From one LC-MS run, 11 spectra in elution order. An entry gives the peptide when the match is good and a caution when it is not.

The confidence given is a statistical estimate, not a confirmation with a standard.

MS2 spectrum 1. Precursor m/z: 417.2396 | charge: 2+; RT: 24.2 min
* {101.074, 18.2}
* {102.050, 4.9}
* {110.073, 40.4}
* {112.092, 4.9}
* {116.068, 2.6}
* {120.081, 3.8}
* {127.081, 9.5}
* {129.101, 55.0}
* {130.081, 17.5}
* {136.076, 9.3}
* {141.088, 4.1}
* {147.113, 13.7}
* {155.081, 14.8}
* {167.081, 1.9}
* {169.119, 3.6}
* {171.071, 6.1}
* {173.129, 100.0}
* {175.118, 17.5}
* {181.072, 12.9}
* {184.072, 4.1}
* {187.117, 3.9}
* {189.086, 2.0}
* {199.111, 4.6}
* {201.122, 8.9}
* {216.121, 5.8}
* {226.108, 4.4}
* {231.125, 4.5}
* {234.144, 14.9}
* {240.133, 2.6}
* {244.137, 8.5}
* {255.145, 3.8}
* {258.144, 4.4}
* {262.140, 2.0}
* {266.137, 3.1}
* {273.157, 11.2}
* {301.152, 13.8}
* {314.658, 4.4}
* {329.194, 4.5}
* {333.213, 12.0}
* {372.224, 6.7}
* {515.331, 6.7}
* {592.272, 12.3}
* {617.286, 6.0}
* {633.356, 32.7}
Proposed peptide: TVGSGVVSK
Confidence in the match: 0.60
Peak annotations: 129.101 [y1-H2O], 147.113 [y1], 173.129 [a2], 201.122 [b2], 234.144 [y2], 240.133 [b3-H2O], 258.144 [b3], 301.152 [int(VGSG)], 333.213 [y3], 633.356 [y7]

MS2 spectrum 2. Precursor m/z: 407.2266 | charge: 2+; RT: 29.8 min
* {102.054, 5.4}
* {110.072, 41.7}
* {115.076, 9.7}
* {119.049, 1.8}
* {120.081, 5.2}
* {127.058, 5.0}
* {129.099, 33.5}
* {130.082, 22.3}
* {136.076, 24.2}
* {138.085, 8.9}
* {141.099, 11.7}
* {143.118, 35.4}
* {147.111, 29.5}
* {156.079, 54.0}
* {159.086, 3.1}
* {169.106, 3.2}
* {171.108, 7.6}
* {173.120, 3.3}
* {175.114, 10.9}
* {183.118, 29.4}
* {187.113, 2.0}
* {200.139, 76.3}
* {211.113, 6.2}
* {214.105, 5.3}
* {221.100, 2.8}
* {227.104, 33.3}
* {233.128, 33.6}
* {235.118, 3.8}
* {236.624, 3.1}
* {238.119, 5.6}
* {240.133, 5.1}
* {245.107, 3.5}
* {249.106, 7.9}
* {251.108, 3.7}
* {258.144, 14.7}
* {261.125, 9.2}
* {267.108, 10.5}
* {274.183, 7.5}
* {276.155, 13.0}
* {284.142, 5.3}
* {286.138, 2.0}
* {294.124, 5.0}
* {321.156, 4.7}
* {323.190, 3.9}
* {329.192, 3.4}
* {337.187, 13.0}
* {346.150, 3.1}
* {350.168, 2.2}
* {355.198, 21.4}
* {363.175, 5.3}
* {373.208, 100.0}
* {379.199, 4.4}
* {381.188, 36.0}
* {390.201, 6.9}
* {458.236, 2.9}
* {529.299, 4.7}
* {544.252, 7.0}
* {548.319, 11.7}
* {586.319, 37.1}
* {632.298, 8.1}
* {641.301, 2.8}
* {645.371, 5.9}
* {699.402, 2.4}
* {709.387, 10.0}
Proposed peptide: NLGGVPEK
Confidence in the match: 0.95
Peak annotations: 102.054 [imm. E], 147.111 [y1], 200.139 [a2], 258.144 [y2-H2O], 276.155 [y2], 355.198 [y3-H2O], 373.208 [y3], 529.299 [y5], 586.319 [y6], 699.402 [y7]

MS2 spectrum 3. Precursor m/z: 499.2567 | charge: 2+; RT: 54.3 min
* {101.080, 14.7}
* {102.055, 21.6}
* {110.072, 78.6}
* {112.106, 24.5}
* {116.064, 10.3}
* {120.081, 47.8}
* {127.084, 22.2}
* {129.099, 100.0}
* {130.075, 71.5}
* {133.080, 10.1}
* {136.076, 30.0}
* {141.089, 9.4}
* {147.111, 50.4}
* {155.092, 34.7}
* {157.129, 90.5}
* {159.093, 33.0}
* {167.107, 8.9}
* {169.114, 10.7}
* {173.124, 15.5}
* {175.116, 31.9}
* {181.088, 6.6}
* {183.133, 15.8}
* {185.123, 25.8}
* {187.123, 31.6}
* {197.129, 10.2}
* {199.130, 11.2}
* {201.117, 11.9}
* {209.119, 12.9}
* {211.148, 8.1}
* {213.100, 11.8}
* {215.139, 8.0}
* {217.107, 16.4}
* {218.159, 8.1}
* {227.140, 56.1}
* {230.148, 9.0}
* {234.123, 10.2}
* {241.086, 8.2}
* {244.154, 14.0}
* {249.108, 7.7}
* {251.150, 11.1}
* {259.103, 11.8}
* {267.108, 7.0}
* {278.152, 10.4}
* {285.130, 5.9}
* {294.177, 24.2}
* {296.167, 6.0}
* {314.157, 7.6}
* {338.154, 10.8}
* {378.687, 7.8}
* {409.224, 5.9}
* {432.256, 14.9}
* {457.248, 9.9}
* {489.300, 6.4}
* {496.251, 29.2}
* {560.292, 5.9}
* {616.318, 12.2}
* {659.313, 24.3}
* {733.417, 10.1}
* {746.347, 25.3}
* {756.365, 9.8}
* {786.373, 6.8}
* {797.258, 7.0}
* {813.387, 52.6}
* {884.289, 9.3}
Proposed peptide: AIGPYSAYR
Confidence in the match: 0.90
Peak annotations: 136.076 [imm. Y], 175.116 [y1], 378.687 [y6 2+], 496.251 [y4], 659.313 [y5], 756.365 [y6], 813.387 [y7]

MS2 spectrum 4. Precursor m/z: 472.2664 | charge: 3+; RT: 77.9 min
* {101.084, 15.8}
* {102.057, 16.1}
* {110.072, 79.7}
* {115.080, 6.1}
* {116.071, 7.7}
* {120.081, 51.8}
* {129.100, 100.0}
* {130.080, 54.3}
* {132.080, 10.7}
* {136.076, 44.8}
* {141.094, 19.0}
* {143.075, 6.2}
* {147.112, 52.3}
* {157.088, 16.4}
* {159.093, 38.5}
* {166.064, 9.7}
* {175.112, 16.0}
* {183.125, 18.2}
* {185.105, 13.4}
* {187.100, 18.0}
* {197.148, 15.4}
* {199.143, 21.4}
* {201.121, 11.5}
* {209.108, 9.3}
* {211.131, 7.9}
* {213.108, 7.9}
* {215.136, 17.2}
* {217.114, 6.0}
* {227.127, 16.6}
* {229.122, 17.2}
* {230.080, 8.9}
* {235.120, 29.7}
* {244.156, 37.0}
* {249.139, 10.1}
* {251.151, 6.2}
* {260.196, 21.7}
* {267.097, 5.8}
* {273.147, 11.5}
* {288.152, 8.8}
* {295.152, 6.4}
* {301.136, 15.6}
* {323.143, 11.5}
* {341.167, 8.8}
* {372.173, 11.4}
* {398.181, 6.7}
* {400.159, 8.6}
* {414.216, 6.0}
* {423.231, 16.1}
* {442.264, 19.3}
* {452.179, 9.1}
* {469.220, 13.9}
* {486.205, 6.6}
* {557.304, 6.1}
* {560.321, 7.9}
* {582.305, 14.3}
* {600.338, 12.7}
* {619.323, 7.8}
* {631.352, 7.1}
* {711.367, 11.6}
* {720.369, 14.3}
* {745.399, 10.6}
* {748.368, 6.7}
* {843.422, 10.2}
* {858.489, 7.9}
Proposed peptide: KLEWLNAHYIK
Confidence in the match: 0.75
Peak annotations: 110.072 [imm. H], 129.100 [y1-H2O], 136.076 [imm. Y], 147.112 [y1], 159.093 [imm. W], 260.196 [y2], 323.143 [int(NAH)], 414.216 [int(WLN)], 486.205 [int(NAHY)], 557.304 [b4], 560.321 [y4], 631.352 [y5], 745.399 [y6], 858.489 [y7]

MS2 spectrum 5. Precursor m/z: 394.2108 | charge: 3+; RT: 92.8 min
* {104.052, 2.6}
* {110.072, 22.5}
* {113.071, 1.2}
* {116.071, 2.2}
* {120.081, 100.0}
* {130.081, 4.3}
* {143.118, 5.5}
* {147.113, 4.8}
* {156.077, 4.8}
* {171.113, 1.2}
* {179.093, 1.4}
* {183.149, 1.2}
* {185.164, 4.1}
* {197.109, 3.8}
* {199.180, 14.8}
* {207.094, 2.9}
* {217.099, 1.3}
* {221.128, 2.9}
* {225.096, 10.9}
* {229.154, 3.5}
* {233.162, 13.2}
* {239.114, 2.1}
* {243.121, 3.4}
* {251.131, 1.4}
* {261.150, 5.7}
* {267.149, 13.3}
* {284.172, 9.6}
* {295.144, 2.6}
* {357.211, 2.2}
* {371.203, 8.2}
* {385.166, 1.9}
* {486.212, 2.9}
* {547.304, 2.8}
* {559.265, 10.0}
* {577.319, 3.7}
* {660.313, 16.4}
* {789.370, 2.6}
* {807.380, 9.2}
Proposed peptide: ILFFTGMSHK
Confidence in the match: 0.90
Peak annotations: 104.052 [imm. M], 110.072 [imm. H], 120.081 [imm. F], 147.113 [y1], 199.180 [a2], 267.149 [y2-NH3], 284.172 [y2], 295.144 [int(FF)], 371.203 [y3], 559.265 [y5], 660.313 [y6], 789.370 [y7-H2O], 807.380 [y7]

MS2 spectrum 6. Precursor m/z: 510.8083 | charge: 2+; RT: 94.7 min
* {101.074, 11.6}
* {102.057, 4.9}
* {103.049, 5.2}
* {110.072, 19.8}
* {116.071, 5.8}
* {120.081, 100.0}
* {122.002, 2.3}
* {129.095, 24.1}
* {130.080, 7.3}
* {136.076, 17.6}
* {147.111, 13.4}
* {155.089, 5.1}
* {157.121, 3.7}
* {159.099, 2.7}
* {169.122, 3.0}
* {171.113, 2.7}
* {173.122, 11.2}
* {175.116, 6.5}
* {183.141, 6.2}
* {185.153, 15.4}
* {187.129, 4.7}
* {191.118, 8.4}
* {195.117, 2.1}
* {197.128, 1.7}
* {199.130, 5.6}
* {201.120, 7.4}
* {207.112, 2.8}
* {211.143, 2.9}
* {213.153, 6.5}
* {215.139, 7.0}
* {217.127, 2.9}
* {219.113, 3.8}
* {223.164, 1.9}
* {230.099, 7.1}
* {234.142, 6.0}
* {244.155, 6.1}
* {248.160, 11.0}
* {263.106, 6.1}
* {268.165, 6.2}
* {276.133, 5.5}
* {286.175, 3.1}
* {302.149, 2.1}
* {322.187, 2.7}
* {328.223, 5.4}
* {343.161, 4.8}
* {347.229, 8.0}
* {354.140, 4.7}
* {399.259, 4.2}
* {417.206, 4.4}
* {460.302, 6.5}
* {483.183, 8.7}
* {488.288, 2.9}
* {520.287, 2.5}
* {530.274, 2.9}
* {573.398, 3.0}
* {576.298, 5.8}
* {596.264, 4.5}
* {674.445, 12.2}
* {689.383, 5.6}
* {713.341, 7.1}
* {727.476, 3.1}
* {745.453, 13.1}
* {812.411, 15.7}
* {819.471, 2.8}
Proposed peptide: GAFATLLVTK
Confidence in the match: 0.75
Peak annotations: 120.081 [imm. F], 147.111 [y1], 248.160 [y2], 268.165 [int(ATL-H2O)], 276.133 [b3], 286.175 [int(ATL)], 328.223 [int(TLL)], 347.229 [y3], 399.259 [int(ATLL)], 573.398 [y5], 674.445 [y6], 727.476 [y7-H2O]

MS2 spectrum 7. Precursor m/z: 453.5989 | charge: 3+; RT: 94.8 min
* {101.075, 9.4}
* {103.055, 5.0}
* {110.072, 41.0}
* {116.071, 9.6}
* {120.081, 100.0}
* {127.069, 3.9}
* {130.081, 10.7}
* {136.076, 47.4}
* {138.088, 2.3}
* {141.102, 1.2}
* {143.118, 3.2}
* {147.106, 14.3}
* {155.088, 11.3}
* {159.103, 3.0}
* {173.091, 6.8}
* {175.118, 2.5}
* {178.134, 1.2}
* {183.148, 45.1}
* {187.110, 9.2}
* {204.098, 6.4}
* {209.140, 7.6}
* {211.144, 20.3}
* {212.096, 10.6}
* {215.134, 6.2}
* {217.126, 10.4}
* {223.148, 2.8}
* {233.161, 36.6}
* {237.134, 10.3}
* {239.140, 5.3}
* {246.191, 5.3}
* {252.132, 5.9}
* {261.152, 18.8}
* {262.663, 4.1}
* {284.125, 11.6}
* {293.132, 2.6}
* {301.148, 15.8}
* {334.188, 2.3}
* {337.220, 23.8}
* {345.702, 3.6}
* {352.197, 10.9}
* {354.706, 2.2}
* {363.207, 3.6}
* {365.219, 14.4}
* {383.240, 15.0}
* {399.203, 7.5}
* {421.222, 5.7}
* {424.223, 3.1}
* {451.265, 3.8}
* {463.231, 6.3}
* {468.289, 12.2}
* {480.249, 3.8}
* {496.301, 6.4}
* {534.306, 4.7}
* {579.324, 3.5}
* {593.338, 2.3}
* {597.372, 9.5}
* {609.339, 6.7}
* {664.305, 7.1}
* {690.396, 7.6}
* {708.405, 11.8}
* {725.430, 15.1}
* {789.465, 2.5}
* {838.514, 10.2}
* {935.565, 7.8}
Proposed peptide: LFYPIQTIHVK
Confidence in the match: 0.70
Peak annotations: 110.072 [imm. H], 120.081 [imm. F], 136.076 [imm. Y], 183.148 [int(PI-CO)], 209.140 [int(HV-CO)], 211.144 [int(PI)], 237.134 [int(HV)], 334.188 [int(TIH-H2O)], 352.197 [int(TIH)], 354.706 [y6-NH3 2+], 383.240 [y3], 424.223 [b3], 451.265 [int(TIHV)], 468.289 [y8 2+], 597.372 [y5], 690.396 [int(PIQTIH)], 708.405 [y6-NH3], 725.430 [y6], 838.514 [y7], 935.565 [y8]

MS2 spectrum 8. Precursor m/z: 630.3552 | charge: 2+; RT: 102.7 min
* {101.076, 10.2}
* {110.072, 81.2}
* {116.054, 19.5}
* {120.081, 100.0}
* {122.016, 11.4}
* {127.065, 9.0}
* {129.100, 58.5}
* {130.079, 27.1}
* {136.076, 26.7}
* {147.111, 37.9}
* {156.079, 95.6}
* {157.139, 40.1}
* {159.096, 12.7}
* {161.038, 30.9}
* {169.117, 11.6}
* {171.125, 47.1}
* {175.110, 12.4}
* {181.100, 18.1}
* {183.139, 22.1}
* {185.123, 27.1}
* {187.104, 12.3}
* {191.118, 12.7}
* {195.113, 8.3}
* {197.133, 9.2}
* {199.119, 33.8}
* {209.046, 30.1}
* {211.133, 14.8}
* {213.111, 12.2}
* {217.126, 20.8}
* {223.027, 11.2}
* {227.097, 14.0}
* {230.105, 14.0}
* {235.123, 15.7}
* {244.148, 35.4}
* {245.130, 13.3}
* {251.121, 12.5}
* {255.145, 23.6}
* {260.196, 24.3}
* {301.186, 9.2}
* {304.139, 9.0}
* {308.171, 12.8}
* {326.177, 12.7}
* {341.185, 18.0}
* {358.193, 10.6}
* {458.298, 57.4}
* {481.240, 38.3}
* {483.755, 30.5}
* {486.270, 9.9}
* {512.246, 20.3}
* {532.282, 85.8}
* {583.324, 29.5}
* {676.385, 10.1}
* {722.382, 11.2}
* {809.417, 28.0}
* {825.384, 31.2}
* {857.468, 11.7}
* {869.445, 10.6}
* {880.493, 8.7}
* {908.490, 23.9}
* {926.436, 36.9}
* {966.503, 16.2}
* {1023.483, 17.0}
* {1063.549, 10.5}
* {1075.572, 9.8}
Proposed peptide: AIFADNGIPTLK
Confidence in the match: 0.70
Peak annotations: 120.081 [imm. F], 129.100 [y1-H2O], 147.111 [y1], 260.196 [y2], 458.298 [y4], 857.468 [y8], 1075.572 [y10]

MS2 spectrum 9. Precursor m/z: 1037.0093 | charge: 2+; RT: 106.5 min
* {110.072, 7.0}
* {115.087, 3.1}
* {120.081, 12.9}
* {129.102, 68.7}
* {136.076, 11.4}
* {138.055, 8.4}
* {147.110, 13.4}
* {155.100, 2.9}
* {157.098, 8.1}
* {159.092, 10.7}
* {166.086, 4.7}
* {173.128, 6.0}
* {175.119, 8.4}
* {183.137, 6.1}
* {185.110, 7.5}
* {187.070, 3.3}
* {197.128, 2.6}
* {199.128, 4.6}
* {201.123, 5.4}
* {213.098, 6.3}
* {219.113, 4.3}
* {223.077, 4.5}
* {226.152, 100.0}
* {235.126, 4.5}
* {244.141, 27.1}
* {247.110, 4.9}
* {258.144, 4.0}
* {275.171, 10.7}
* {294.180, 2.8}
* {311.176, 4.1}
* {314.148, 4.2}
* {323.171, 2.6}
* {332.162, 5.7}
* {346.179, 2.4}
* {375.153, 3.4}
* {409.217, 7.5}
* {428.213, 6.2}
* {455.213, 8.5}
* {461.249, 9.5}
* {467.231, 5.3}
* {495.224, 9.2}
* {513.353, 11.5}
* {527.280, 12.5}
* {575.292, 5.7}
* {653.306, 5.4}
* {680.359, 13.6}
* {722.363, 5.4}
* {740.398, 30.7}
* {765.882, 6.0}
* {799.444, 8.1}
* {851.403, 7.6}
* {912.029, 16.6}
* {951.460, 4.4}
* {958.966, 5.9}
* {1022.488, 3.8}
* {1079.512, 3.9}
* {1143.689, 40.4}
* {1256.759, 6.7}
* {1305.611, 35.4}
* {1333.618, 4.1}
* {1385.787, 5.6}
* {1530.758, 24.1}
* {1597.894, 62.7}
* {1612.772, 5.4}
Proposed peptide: GVSLGEPKPEIDEFNWGAK
Confidence in the match: 0.90
Peak annotations: 120.081 [imm. F], 129.102 [a2], 147.110 [y1], 157.098 [b2], 159.092 [imm. W], 201.123 [y2-NH3], 258.144 [y3-NH3], 275.171 [y3], 455.213 [int(PEID)], 461.249 [y4], 575.292 [y5], 653.306 [y11 2+], 680.359 [int(PKPEID)], 722.363 [y6], 765.882 [y13 2+], 851.403 [y7], 958.966 [y17 2+], 1079.512 [y9], 1305.611 [y11], 1530.758 [y13], 1612.772 [b15]

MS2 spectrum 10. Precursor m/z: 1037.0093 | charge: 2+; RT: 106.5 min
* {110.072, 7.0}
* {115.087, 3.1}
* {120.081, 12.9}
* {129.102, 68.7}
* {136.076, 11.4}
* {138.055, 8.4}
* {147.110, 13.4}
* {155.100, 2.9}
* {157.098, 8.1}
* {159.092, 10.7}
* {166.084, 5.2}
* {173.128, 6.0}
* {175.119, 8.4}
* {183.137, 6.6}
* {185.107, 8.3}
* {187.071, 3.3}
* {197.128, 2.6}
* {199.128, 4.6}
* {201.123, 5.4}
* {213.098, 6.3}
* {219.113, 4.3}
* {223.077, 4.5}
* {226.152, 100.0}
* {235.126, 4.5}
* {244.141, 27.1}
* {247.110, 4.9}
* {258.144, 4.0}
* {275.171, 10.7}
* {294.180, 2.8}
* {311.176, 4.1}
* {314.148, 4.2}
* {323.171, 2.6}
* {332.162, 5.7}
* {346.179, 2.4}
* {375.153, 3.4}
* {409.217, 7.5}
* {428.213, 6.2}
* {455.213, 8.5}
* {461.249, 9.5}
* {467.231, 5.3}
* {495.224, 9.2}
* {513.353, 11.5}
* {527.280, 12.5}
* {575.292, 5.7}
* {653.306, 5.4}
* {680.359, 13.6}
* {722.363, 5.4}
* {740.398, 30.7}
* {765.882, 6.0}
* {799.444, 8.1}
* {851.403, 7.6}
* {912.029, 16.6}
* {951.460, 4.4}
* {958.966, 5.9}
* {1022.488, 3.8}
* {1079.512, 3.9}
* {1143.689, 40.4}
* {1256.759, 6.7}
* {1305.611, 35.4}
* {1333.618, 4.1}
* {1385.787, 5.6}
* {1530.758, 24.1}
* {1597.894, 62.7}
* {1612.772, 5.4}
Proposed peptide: GVSLGEPKPEIDEFNWGAK
Confidence in the match: 0.90
Peak annotations: 120.081 [imm. F], 129.102 [a2], 147.110 [y1], 157.098 [b2], 159.092 [imm. W], 201.123 [y2-NH3], 258.144 [y3-NH3], 275.171 [y3], 455.213 [int(PEID)], 461.249 [y4], 575.292 [y5], 653.306 [y11 2+], 680.359 [int(PKPEID)], 722.363 [y6], 765.882 [y13 2+], 851.403 [y7], 958.966 [y17 2+], 1079.512 [y9], 1305.611 [y11], 1530.758 [y13], 1612.772 [b15]

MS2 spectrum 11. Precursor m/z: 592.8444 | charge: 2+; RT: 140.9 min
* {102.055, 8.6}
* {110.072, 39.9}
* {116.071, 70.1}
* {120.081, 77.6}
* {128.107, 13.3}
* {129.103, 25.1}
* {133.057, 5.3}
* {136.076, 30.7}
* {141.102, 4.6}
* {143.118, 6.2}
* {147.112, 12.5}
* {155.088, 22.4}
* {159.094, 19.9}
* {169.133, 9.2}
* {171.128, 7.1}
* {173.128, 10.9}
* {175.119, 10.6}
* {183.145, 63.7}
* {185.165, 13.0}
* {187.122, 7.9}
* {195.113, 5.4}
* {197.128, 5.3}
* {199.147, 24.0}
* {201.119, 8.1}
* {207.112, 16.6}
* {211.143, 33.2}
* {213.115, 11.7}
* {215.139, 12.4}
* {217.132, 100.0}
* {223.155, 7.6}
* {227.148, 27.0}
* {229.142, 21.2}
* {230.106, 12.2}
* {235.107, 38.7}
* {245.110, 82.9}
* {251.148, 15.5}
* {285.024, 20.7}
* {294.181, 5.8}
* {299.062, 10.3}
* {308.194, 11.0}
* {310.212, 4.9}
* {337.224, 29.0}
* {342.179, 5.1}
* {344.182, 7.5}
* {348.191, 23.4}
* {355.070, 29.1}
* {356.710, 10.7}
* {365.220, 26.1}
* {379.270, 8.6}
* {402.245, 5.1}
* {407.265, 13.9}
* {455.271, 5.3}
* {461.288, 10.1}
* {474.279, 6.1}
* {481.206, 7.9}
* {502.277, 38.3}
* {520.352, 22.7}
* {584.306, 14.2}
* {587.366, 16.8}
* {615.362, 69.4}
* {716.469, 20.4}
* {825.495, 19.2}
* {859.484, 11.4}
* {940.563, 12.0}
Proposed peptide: PLMLEKLQGR
Confidence in the match: 0.70
Peak annotations: 102.055 [imm. E], 175.119 [y1], 211.143 [b2], 342.179 [b3], 348.191 [b6-NH3 2+], 356.710 [b6 2+], 455.271 [b4], 584.306 [b5], 825.495 [b7]

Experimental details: The origin of the sample is Campylobacter jejuni subsp. jejuni 81116. Experimental condition: strain: 81116; genome: CP000814; material: cells; extract: periplasmic proteins (osmotic shock, TCA precipitation); medium: BHI with 5% fetal bovine serum; time: 16-18 h; setting: microaerobic, 37 °C. Cleaved with trypsin. The peptides were measured on Q Exactive.